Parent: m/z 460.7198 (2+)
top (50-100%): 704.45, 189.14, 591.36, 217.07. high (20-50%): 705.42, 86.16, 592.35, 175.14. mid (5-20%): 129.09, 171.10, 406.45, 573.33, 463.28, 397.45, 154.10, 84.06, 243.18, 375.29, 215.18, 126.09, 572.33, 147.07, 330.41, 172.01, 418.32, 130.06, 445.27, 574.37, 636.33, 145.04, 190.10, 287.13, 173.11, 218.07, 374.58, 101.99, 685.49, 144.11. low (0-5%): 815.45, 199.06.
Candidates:
#1 SELESAER [probable]
Modified residues: none; Precursor mass error: +0.4 ppm; Share of listed intensity explained: 68%; Bond coverage: 4 of 7; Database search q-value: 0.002; Protein's organism: Toxoplasma gondii; Precursor neutral mass: 919.425 Da; Stretches of unproven order: S1-E2, E4-S5, A6-E7
Peaks accounted for:
175.14: y1
375.29: y3
591.36: y5
704.45: y6
217.07: b2
330.41: b3
445.27: y4-NH3
573.33: y5-H2O
815.45: y7-H2O
199.06: b2-H2O
189.14: a2
86.16: imm(L/I)
592.35: y5 13C
705.42: y6 13C

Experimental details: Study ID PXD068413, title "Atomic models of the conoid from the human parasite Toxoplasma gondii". Sample source (organism): Toxoplasma gondii. Protein digestion was performed with trypsin. The peptides were measured on Orbitrap Eclipse. MS2 resolution: low (0.5 m/z tolerance).